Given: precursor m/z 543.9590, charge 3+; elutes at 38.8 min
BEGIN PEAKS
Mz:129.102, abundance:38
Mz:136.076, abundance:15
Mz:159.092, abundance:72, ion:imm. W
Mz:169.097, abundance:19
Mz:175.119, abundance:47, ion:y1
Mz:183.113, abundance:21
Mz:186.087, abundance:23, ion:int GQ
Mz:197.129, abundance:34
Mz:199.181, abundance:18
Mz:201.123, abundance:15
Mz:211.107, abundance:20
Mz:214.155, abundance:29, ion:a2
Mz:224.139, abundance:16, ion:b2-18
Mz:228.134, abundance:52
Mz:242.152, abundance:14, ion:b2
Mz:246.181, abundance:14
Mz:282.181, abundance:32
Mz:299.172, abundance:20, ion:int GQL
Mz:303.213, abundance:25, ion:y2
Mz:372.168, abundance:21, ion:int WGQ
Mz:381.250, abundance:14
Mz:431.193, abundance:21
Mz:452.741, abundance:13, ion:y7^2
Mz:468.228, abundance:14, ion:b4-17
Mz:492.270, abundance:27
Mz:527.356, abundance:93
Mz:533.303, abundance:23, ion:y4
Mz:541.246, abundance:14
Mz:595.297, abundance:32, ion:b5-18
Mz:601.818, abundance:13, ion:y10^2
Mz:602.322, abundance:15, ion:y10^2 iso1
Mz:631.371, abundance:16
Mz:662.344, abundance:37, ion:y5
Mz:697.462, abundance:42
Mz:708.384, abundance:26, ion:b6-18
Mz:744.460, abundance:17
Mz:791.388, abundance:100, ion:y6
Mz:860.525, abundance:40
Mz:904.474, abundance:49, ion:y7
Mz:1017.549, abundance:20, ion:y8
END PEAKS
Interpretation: QLWGQLIEETEKR
Chance of being right: 99%
Modifications: none
Chemical formula: C72H116N20O23
Bonds covered: 9 of 12
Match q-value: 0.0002
Measured neutral mass: 1628.855 Da

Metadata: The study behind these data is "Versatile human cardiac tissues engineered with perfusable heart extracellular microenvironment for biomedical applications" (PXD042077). The biological source of the sample is Sus scrofa domesticus. The sample was digested using trypsin. Setup: Q Exactive HF, HCD.